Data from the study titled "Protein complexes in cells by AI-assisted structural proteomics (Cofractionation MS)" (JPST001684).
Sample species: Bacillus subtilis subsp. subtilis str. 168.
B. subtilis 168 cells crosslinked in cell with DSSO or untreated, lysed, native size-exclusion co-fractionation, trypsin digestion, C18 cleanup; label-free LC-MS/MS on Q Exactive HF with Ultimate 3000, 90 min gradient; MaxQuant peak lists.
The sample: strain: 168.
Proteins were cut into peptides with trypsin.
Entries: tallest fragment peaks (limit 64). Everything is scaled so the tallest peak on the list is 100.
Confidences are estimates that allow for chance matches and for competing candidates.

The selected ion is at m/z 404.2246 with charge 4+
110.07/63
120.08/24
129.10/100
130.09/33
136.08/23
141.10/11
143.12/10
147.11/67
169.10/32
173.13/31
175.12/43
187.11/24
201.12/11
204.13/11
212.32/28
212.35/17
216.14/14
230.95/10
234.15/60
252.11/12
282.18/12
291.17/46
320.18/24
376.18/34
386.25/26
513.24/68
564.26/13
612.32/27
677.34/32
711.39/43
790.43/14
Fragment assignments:
imm(H): 110.07
y1-H2O+: 129.10
y1-NH3+: 130.09
PA-CO internal: 141.10
y1+: 147.11
PA internal: 169.10
a2+: 173.13
b2+: 201.12
PAI internal: 282.18
y3+: 376.18
y4+: 513.24
y5+: 612.32
b7+: 677.34
y6+: 711.39
b8+: 790.43
Candidate: LSGNHPAILVVHNDK (99%)
Modifications: none
Elemental formula: C71H116N22O21
Error: +0.5 ppm
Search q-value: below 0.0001
Protein: Probable L-serine dehydratase, beta chain (sdaAB, O34635)
Precursor neutral mass: 1612.869 Da
Residues whose order the peaks leave open: L1-S2, G3-A7, N13-D14